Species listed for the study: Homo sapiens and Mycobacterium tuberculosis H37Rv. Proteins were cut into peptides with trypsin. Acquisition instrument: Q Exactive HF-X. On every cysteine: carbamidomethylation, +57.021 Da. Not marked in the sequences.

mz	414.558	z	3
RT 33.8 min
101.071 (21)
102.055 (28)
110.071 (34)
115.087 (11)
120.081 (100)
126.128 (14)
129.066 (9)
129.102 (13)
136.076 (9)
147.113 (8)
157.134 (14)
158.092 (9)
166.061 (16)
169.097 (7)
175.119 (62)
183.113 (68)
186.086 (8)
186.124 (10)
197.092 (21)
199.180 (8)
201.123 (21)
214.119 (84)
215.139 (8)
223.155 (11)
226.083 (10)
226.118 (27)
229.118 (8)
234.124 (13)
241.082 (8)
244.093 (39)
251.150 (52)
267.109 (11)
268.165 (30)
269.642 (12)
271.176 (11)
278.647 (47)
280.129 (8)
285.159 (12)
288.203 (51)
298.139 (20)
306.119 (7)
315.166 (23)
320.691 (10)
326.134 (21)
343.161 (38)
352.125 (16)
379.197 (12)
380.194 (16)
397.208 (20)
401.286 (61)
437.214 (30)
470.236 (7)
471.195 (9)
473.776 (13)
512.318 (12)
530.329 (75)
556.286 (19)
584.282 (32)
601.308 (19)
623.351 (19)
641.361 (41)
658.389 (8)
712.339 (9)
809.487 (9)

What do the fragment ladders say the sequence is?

Precursor at m/z 414.558 and 3+, hence neutral mass 1240.652 Da.

y fragments, read from the C-terminus, starting with one water and one proton (19.018):
y1 175.119: +156.101 = R
y2 288.203: +113.084 = L/I
y3 401.286: +113.083 = L/I
y4 530.329: +129.043 = E
y5 658.389: +128.060 = Q
Beyond the last y ion, up to the whole peptide (MH+): 583.27 = a gap (residues unknown)

In the b series, reading runs from the N-terminus and begins at a proton (1.007):
b2 251.150: +250.143 = a gap consistent with H + L/I
b3 380.194: +129.044 = E
b4 437.214: +57.020 = G
b5 584.282: +147.068 = F
b6 712.339: +128.057 = Q

Together the steps give (250.143 Da)EGFQELLR, with each open stretch written as its mass. I and L are not distinguished.

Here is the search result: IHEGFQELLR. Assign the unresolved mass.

Gap 250.143 -> IH (250.143)
The whole peptide comes to 1240.656 Da, against 1240.652 measured.

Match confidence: confident
Fragment annotation: 175.12 = y1, 288.20 = y2, 401.29 = y3, 530.33 = y4, 658.39 = y5, 251.15 = b2, 380.19 = b3, 437.21 = b4, 584.28 = b5, 712.34 = b6, 158.09 = y1-NH3, 271.18 = y2-NH3, 512.32 = y4-H2O, 641.36 = y5-NH3, 320.69 = y5-H2O^2, 223.16 = a2, 556.29 = a5, 267.11 = internal HE, 471.20 = internal HEGF, 101.07 = immonium Q, 102.06 = immonium E, 110.07 = immonium H, 120.08 = immonium F